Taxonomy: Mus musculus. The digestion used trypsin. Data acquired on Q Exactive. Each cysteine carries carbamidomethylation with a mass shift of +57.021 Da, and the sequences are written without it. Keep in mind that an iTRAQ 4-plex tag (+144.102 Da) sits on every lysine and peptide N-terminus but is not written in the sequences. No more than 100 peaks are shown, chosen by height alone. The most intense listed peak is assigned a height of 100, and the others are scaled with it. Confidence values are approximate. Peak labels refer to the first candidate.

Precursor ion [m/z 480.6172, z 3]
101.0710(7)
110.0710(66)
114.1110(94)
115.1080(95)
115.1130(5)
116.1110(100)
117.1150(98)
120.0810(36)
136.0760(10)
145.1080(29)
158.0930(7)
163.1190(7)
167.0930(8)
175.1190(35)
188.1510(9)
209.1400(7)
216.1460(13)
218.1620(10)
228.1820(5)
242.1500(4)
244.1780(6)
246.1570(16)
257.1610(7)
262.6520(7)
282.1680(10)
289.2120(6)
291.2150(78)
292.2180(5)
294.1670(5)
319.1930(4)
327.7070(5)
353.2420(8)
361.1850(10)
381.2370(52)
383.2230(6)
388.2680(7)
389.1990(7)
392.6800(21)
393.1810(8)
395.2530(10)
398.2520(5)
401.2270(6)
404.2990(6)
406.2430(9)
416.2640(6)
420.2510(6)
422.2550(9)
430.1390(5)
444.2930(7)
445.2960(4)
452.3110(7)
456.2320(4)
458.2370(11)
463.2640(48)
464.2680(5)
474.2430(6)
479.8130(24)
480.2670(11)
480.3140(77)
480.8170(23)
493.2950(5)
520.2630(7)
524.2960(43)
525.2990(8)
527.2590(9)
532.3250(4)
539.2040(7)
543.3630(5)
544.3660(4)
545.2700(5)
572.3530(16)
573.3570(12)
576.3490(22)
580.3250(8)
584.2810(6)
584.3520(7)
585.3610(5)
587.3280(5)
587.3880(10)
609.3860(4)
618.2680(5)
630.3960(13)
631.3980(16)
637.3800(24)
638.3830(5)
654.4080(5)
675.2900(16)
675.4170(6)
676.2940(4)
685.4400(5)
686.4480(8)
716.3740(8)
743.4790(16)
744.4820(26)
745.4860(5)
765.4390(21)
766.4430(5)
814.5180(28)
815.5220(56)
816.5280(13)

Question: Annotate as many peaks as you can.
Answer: 291.2150 (y1 +K), 406.2430 (y2 +D), 463.2640 (y3 +G), 576.3490 (y4 +L), 675.4170 (y5 +V), 282.1680 (b1 +H), 395.2530 (b2 +I), 524.2960 (b3 +E), 262.6520 (b3^2), 637.3800 (b4 +I), 319.1930 (b4^2), 765.4390 (b5 +Q), 383.2230 (b5^2), 609.3860 (a4), 101.0710 (immonium Q), 110.0710 (immonium H), 145.1080 (whole tag), 114.1110 (reporter ion), 115.1080 (reporter ion), 115.1130 (reporter ion), 116.1110 (reporter ion), 117.1150 (reporter ion), 292.2180 (y1+i), 464.2680 (y3+i), 525.2990 (b3+i), 638.3830 (b4+i), 766.4430 (b5+i)

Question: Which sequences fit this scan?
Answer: HIEIQVLGDK, probability 0.99